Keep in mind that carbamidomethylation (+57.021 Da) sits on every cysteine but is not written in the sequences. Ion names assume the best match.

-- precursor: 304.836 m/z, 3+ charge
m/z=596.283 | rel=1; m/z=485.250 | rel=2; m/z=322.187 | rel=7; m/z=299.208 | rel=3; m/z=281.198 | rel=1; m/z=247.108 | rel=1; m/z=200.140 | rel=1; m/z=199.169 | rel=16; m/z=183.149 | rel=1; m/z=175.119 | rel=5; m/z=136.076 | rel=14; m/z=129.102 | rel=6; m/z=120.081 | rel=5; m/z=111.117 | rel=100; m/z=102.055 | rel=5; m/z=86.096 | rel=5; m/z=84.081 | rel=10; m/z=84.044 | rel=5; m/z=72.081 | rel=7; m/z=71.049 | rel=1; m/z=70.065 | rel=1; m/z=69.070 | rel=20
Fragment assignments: V immonium (72.081); E-H2O immonium (84.044); K-NH3 immonium (84.081); E immonium (102.055); F immonium (120.081); Y immonium (136.076); y1 (175.119); b2 (200.140); b3-H2O (281.198); b3 (299.208); y2 (322.187); y3 (485.250); y4-H2O (596.283)
Ranking: {"KAVEYFR": "very high, 99%"}
Molecular formula: C43H65N11O11
Theoretical neutral mass: 911.4865 Da
Intensity explained: 30%
Order not fixed by the main ion series: K1-A2

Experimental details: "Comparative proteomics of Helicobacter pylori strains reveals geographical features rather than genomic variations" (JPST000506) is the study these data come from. Digestion protease: trypsin.